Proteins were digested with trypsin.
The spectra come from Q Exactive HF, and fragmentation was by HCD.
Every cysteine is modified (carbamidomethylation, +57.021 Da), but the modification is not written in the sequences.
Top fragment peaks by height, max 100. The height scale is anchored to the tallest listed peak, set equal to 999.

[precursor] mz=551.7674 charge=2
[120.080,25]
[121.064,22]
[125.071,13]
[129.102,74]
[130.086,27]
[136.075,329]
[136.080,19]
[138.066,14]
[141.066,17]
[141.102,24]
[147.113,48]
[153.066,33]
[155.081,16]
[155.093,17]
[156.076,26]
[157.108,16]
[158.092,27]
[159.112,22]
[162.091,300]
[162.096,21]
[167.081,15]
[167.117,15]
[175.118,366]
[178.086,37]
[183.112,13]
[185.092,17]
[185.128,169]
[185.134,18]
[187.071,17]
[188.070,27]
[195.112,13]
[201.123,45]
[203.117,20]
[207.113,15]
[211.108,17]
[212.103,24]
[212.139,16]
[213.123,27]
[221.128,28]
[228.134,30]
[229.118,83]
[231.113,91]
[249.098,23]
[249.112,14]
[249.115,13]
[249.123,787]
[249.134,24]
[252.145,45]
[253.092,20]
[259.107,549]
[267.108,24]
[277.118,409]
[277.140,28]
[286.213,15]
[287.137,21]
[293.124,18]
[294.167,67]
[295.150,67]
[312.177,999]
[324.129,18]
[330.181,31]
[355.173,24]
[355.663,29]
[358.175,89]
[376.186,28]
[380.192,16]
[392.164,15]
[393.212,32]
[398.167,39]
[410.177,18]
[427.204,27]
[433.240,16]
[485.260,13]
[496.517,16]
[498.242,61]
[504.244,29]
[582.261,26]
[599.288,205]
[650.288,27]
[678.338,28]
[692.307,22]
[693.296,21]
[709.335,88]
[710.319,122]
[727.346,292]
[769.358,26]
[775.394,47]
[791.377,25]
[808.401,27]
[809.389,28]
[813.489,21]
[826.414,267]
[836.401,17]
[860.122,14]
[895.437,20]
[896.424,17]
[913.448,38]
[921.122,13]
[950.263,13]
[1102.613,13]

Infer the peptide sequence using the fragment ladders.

Charge 2+ and m/z 551.7674 put the neutral mass of the precursor at 1101.520 Da.

y series (read from the C-terminus; start 19.018, water plus a proton):
y1 175.118: +156.100 = R
y2 312.177: +137.059 = H
y3 427.204: +115.027 = D
y4 498.242: +71.038 = A
y5 599.288: +101.046 = T
y6 727.346: +128.058 = Q
y7 826.414: +99.068 = V
y8 913.448: +87.034 = S
End of the y ladder to MH+: 189.08 = Y with the terminal +26.02

b ions, from the N-terminus, starting at a proton (1.007):
b2 277.118: +276.111 = a gap that may be E + F (this step gives no order)
b3 376.186: +99.068 = V
b4 504.244: +128.058 = Q

The peptide matched here is (+26.02)-YSVQTADHR; its mass is calculated as 1101.520 Da.

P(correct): 85%
Peak assignments:
* 312.177 = y2
* 249.123 = a2
* 259.107 = b2-H2O
* 277.118 = b2
* 175.118 = y1
* 136.075 = imm. Y
* 162.091 = a1
* 727.346 = y6
* 826.414 = y7
* 599.288 = y5
* 710.319 = y6-NH3
* 358.175 = b3-H2O
* 709.335 = y6-H2O
* 294.167 = y2-H2O
* 295.150 = y2-NH3
* 498.242 = y4
* 913.448 = y8
* 228.134 = internal-VQ
* 355.663 = y6-NH3 2+
* 504.244 = b4
* 809.389 = y7-NH3
* 376.186 = b3
* 158.092 = y1-NH3
* 808.401 = y7-H2O
* 427.204 = y3
* 582.261 = y5-NH3
* 355.173 = y6-H2O 2+
* 253.092 = internal-DH
* 895.437 = y8-H2O
* 324.129 = internal-ADH
* 410.177 = y3-NH3
* 896.424 = y8-NH3
* 187.071 = internal-AD
* 157.108 = y1-H2O